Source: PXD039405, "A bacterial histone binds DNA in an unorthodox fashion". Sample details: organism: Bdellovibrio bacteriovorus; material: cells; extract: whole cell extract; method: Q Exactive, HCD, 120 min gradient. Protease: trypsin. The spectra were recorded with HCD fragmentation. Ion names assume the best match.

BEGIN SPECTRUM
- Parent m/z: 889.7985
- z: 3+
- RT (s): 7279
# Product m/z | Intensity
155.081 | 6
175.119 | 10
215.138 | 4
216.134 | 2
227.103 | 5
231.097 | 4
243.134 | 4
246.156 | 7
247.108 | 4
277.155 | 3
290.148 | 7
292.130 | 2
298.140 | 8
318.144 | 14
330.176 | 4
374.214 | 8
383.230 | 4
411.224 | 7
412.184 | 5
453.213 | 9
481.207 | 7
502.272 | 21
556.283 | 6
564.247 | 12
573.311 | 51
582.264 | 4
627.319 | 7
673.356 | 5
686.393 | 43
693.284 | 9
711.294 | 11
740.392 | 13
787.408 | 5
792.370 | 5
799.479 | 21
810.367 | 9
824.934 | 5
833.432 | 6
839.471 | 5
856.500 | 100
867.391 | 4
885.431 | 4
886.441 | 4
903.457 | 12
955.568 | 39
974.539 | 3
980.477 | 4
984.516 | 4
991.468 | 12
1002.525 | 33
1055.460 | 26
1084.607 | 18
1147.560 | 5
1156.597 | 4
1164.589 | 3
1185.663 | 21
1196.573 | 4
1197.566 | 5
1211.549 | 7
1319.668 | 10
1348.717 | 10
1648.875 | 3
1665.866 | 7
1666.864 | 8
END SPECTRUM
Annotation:
y1 +R	175.119
y2 +A	246.156
y3 +Q	374.214
y4 +Q	502.272
y5 +A	573.311
y6 +I	686.393
y7 +L	799.479
y8 +G	856.500
y9 +V	955.568
y10 +E	1084.607
y11 +T	1185.663
y12 +Y	1348.717
y15 +PGY	1665.866
y15^2	833.432
b2 +SK	216.134
b3 +N	330.176
b7	740.392
b8 +Y	903.457
b9 +V	1002.525
b11 +PG	1156.597
b12 +Y	1319.668
y8-NH3	839.471
b9-H2O	984.516
internal-PG	155.081
internal-PE	227.103
internal-TE	231.097
internal-IY	277.155
internal-PEA	298.140
internal-PGY	318.144
internal-PEAI	411.224
internal-NPEA	412.184
internal-PGYY	481.207
internal-PEAIYV	673.356
internal-PGYYTE	711.294
y15 13C	1666.864
Peptide matches:
  SKNPEAIYVPGYYTEVGLIAQQAR, 99%
PTMs: none
Elemental formula: C121H187N31O37
Theoretical neutral mass: 2666.3704 Da
Precursor mass error: +1.2 ppm
Cleavages seen: 18 of 23
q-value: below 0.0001
Observed mass: 2666.374 Da